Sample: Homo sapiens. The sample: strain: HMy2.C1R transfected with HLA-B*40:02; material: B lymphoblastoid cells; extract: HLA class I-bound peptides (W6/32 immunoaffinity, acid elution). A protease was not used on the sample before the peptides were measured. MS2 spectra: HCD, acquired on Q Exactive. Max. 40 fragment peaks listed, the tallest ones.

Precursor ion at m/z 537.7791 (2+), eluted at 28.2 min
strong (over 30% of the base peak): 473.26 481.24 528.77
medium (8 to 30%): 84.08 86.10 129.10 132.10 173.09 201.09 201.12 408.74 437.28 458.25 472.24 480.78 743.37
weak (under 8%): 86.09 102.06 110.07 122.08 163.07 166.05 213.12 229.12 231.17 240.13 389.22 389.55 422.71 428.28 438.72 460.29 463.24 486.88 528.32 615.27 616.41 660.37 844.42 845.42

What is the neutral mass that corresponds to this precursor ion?
A neutral mass of 1073.544 Da follows from (m/z − 1.00728) × 2.

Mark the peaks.
86.10 = imm L/I; 132.10 = y1; 408.74 = y7^2; 460.29 = y4; 472.24 = b8^2; 473.26 = y8^2; 528.77 = precursor-H2O^2; 615.27 = b5; 660.37 = y6

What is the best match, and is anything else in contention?
#1 EERAETARL (prob. 99%)

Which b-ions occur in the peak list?
b5 and b8.

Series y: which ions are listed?
y1, y4, y6, y7 and y8.

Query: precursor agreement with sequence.
By calculation the m/z is 537.7805, which means an error of -2.7 ppm.

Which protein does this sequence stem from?
T-complex protein 1 subunit beta (CCT2, P78371), residues 18 to 26.